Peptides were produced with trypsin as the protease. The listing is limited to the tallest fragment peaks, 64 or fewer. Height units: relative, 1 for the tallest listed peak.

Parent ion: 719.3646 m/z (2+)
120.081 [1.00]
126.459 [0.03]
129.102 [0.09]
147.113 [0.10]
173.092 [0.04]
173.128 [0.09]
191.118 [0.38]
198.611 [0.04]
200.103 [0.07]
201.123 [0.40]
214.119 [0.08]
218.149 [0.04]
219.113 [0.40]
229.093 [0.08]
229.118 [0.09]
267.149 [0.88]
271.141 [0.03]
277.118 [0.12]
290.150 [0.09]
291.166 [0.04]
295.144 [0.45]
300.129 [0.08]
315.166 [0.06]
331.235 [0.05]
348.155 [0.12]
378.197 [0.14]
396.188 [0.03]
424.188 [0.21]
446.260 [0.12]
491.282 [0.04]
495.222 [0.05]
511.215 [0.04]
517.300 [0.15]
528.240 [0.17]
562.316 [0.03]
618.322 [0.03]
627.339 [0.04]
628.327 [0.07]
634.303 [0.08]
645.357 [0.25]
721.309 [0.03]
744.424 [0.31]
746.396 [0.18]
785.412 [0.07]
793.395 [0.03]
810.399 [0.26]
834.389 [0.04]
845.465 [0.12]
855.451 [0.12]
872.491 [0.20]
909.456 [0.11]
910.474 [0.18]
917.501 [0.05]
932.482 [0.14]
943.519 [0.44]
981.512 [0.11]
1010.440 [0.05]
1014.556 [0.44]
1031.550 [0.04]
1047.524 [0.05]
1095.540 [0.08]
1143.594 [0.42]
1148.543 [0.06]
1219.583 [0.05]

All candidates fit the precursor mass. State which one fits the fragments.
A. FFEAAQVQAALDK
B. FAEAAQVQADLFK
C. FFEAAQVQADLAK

It's C: FFEAAQVQADLAK. Count of matched b and y ions: 13 for A, 3 for B and 15 for C.

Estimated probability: 90%
Assigned peaks: 120.08 [Imm-F], 129.10 [y1-H2O], 147.11 [y1], 200.10 [internal-AQ], 201.12 [y2-NH3], 218.15 [y2], 229.12 [internal-DL], 267.15 [a2], 271.14 [internal-AAQ], 277.12 [internal-FE], 295.14 [b2], 331.24 [y3], 348.16 [internal-FEA], 396.19 [a3], 424.19 [b3], 446.26 [y4], 495.22 [b4], 517.30 [y5], 627.34 [y6-H2O], 628.33 [y6-NH3], 645.36 [y6], 744.42 [y7], 793.40 [b7], 855.45 [y8-NH3], 872.49 [y8], 943.52 [y9], 1014.56 [y10], 1143.59 [y11]